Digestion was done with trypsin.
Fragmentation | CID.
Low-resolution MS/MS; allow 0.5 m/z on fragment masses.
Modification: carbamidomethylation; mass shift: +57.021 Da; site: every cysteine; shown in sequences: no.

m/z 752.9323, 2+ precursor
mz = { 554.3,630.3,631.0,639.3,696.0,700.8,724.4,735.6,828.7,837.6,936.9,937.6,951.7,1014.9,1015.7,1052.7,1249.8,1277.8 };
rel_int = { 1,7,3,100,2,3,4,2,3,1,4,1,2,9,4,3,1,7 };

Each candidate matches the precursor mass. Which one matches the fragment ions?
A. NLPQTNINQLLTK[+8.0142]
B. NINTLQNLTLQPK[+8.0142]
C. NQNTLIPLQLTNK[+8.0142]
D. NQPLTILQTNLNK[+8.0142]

Final answer: A, NLPQTNINQLLTK[+8.0142]. b and y ions matched: 9 for A, 3 for B, 2 for C and 4 for D.

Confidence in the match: near certain, 99%
Fragment assignments:
m/z 724.4: y(6)
m/z 837.6: y(7) +I
m/z 951.7: y(8) +N
m/z 1052.7: y(9) +T
m/z 1277.8: y(11) +PQ
m/z 639.3: y(11)^2
m/z 554.3: b(5)
m/z 1249.8: b(11)
m/z 630.3: y(11)-H2O^2